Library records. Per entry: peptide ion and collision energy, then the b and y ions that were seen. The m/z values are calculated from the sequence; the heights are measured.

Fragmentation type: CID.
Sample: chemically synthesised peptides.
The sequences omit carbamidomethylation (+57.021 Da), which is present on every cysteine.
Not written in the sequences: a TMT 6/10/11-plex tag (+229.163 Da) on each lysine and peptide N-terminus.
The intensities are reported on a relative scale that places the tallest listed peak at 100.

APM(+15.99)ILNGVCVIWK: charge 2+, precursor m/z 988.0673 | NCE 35
- 301.207 = 32 b1
- 376.276 = 41 y1
- 398.260 = 2 b2
- 545.295 = 10 b3
- 562.355 = 100 y2
- 658.380 = 18 b4
- 659.381 = 4 y9++
- 675.439 = 52 y3
- 715.923 = 2 y10++
- 771.464 = 28 b5
- 774.508 = 19 y4
- 837.967 = 93 y12++
- 885.507 = 23 b6
- 934.538 = 78 y5
- 942.528 = 23 b7
- 1033.607 = 15 y6
- 1041.596 = 26 b8
- 1090.628 = 48 y7
- 1201.627 = 10 b9
- 1204.671 = 75 y8
- 1300.695 = 24 b10
- 1317.755 = 50 y9
- 1413.780 = 46 b11
- 1430.839 = 16 y10
- 1577.875 = 2 y11
- 1599.859 = 23 b12
- 1674.927 = 67 y12

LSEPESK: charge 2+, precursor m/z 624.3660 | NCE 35
- 343.254 = 21 b1
- 345.205 = 3 y4++
- 376.276 = 17 y1
- 430.286 = 13 b2
- 453.243 = 3 y6++
- 463.308 = 27 y2
- 559.329 = 73 b3
- 592.350 = 45 y3
- 656.382 = 2 b4
- 689.403 = 100 y4
- 785.424 = 16 b5
- 818.446 = 9 y5
- 872.456 = 6 b6
- 905.478 = 44 y6

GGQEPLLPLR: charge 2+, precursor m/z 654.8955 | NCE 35
- 287.192 = 3 b1
- 288.203 = 1 y2
- 344.213 = 4 b2
- 385.256 = 19 y3
- 472.272 = 16 b3
- 498.340 = 7 y4
- 601.314 = 86 b4
- 611.424 = 2 y5
- 698.367 = 3 b5
- 708.477 = 100 y6
- 811.451 = 36 b6
- 837.519 = 7 y7
- 924.535 = 68 b7
- 965.578 = 3 y8
- 1021.588 = 2 b8
- 1022.599 = 6 y9
- 1134.672 = 16 b9

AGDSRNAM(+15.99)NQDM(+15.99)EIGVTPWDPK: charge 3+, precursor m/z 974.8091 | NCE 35
- 376.276 = 3 y1
- 436.247 = 2 y5++
- 473.256 = 100 b3
- 486.771 = 2 y6++
- 588.355 = 2 y3
- 703.320 = 8 b11++
- 841.359 = 5 b13++
- 871.488 = 14 y5
- 897.901 = 11 b14++
- 926.412 = 8 b15++
- 1026.470 = 16 b17++
- 1128.625 = 5 y8
- 1162.547 = 8 b9
- 1168.036 = 2 b19++
- 1405.633 = 2 b11
- 1517.787 = 3 y11

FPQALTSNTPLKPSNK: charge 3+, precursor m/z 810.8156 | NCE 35
- 376.276 = 12 y1
- 377.239 = 33 b1
- 474.291 = 2 b2
- 490.319 = 5 y2
- 516.334 = 13 y5++
- 577.351 = 3 y3
- 602.350 = 8 b3
- 621.403 = 53 y7++
- 671.927 = 15 y8++
- 673.387 = 17 b4
- 674.403 = 99 y4
- 728.948 = 28 y9++
- 772.464 = 12 y10++
- 786.471 = 100 b5
- 822.988 = 8 y11++
- 879.530 = 61 y12++
- 887.519 = 6 b6
- 915.048 = 8 y13++
- 927.548 = 2 b13++
- 971.064 = 5 b14++
- 974.551 = 3 b7
- 979.078 = 3 y14++
- 1028.086 = 97 b15++
- 1031.661 = 7 y5
- 1088.594 = 8 b8
- 1144.745 = 3 y6
- 1189.641 = 14 b9
- 1241.798 = 20 y7
- 1342.846 = 3 y8
- 1399.778 = 4 b11
- 1456.889 = 2 y9
- 1543.921 = 3 y10
- 1644.969 = 2 y11
- 1757.036 = 1 b12
- 1758.053 = 1 y12

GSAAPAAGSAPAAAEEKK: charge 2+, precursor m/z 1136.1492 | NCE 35
- 374.224 = 11 b2
- 376.276 = 4 y1
- 445.261 = 27 b3
- 516.298 = 52 b4
- 613.351 = 4 b5
- 684.388 = 21 b6
- 686.914 = 4 y9++
- 730.430 = 2 y10++
- 733.534 = 26 y2
- 755.425 = 24 b7
- 758.940 = 6 y11++
- 794.459 = 7 y12++
- 812.446 = 12 b8
- 829.978 = 1 y13++
- 862.576 = 21 y3
- 878.504 = 46 y14++
- 899.478 = 30 b9
- 914.022 = 13 y15++
- 948.515 = 10 b17++
- 949.541 = 4 y16++
- 970.516 = 41 b10
- 991.619 = 14 y4
- 993.057 = 7 y17++
- 1062.656 = 21 y5
- 1067.568 = 2 b11
- 1138.605 = 2 b12
- 1204.730 = 4 y7
- 1209.642 = 8 b13
- 1280.680 = 7 b14
- 1301.783 = 100 y8
- 1372.820 = 21 y9
- 1409.722 = 10 b15
- 1459.852 = 13 y10
- 1516.874 = 36 y11
- 1538.765 = 9 b16
- 1587.911 = 17 y12
- 1658.948 = 6 y13
- 1756.000 = 61 y14
- 1827.038 = 8 y15
- 1896.023 = 3 b17
- 1898.075 = 2 y16
- 1985.107 = 2 y17

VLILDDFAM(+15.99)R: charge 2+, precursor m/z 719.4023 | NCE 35
- 328.147 = 1 y5++
- 329.239 = 18 b1
- 393.191 = 1 y3
- 442.323 = 20 b2
- 540.260 = 46 y4
- 555.407 = 21 b3
- 655.287 = 42 y5
- 668.491 = 13 b4
- 770.314 = 5 y6
- 783.518 = 77 b5
- 883.398 = 13 y7
- 898.545 = 100 b6
- 996.482 = 10 y8
- 1045.613 = 20 b7
- 1109.566 = 18 y9
- 1116.650 = 10 b8
- 1263.686 = 4 b9

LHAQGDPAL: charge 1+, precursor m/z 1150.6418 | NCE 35
- 480.313 = 5 b2
- 551.350 = 4 b3
- 679.409 = 6 b4
- 736.430 = 2 b5
- 808.395 = 5 y8
- 851.457 = 100 b6
- 1019.547 = 8 b8

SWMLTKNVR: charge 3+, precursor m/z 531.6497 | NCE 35
- 175.119 = 14 y1
- 274.187 = 3 y2
- 317.202 = 8 b1
- 373.248 = 3 y4++
- 388.230 = 3 y3
- 423.772 = 5 y5++
- 480.314 = 8 y6++
- 503.282 = 16 b2
- 545.834 = 11 y7++
- 603.359 = 39 b6++
- 634.322 = 28 b3
- 638.873 = 33 y8++
- 660.381 = 100 b7++
- 709.915 = 55 b8++
- 745.488 = 2 y4
- 747.406 = 12 b4
- 846.536 = 3 y5
- 848.454 = 3 b5
- 959.620 = 2 y6